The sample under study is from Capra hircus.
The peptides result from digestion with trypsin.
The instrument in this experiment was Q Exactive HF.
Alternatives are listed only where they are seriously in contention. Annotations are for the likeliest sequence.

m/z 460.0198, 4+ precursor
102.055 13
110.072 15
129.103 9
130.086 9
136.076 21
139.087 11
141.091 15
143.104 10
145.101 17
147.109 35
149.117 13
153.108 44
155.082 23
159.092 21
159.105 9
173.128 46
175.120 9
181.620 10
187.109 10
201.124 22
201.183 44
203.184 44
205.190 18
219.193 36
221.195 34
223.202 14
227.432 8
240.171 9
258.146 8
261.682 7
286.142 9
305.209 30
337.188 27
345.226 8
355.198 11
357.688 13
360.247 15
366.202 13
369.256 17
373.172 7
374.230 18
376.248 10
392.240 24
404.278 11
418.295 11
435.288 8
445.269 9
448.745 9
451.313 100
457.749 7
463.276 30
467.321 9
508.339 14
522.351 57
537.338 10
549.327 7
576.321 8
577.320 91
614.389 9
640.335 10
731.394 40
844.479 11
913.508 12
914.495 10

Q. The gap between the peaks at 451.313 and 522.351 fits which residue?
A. The separation is 71.038, consistent with alanine (A) at residue mass 71.037.

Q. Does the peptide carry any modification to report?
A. Yes. On the peptide: an iTRAQ 8-plex tag on the N-terminus and an iTRAQ 8-plex tag on K13.

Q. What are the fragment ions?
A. 451.313 y1+ +K[iTRAQ8plex]; 522.351 y2+ +A; 261.682 y2++; 392.240 b1+ +[iTRAQ8plex]-S; 463.276 b2+ +A; 577.320 b3+ +N; 731.394 b5+ +PG; 844.479 b6+ +I; 445.269 b2-H2O+; 913.508 b7-H2O+; 914.495 b7-NH3+; 435.288 a2+; 549.327 a3+; 305.209 whole tag

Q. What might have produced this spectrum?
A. [iTRAQ8plex]-SANPGISIGDVAK[iTRAQ8plex] - confident

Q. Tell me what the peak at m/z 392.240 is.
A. m/z 392.240: b1+, the first residue (S), charge 1+.

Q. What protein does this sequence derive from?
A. High mobility group protein B3 (HMGB3, A0A452E4C6), residues 131 to 143.

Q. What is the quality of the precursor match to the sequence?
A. m/z (calc) = 460.0214; error = -3.6 ppm.